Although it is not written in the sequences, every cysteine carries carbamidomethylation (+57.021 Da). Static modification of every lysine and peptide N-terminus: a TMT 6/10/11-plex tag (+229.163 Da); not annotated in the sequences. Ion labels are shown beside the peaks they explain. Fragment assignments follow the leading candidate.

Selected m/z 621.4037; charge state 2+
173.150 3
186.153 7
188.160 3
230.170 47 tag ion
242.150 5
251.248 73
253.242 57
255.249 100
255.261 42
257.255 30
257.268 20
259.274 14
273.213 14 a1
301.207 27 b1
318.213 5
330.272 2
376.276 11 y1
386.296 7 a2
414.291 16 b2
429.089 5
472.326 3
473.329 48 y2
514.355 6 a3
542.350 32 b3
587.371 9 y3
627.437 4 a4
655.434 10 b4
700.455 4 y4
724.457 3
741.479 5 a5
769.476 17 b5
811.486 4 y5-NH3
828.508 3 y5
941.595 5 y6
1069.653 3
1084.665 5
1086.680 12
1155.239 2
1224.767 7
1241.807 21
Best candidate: AIQLNPK (confidence 99%)
Precursor error: +1.6 ppm; Intensity explained: 39%; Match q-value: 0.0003; Protein: Regulator of microtubule dynamics protein 1 (A0A3Q2DIT2); Location: 195-201

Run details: Sample origin: Cyprinodon variegatus. The sample: run type: fraction series; material: liver; sex: male; TMT mix: 5 ethinyl estradiol 100 ng/L pools and 5 solvent control (DMSO) pools; time: 7 days exposure. Enzyme used for proteolysis: trypsin. Instrument used: LTQ Orbitrap Elite.